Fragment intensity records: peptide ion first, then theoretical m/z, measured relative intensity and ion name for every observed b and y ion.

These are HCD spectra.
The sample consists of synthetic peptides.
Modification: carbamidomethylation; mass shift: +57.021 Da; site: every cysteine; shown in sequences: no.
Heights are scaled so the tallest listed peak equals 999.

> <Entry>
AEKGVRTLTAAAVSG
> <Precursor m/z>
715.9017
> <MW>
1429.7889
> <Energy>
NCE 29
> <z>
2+
# m/z	intensità	assegnazione
163.071	137	y2
201.087	47	b2
262.140	69	y3
329.182	19	b3
333.177	13	y4
386.203	13	b4
404.214	6	y5
428.256	14	b8²⁺
478.780	33	b9²⁺
514.298	150	b10²⁺
549.817	496	b11²⁺
585.336	999	b12²⁺
615.862	13	y13²⁺
634.870	320	b13²⁺
641.373	23	b6
678.386	104	b14²⁺
742.421	7	b7
855.505	34	b8
946.532	8	y10
956.552	26	b9
1027.589	60	b10
1098.627	118	b11
1102.621	28	y12
1169.664	345	b12
1230.716	9	y13
1268.732	66	b13

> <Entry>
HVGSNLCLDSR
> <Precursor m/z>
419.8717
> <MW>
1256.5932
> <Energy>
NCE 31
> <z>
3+
# m/z	intensità	assegnazione
175.119	213	y1
237.135	465	b2
262.151	999	y2
294.156	39	b3
304.661	18	b6²⁺
377.178	241	y3
381.188	66	b4
490.262	368	y4
495.231	469	b5
608.315	164	b6
650.293	327	y5
768.346	17	b7

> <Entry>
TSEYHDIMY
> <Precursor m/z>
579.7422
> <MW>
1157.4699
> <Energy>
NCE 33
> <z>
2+
# m/z	intensità	assegnazione
182.081	631	y1
189.087	128	b2
313.122	151	y2
318.130	32	b3
367.143	130	b6²⁺
481.193	19	b4
618.252	92	b5
678.292	33	y5
733.279	999	b6
841.355	27	y6
846.363	558	b7
970.398	21	y7
977.403	102	b8
1057.430	38	y8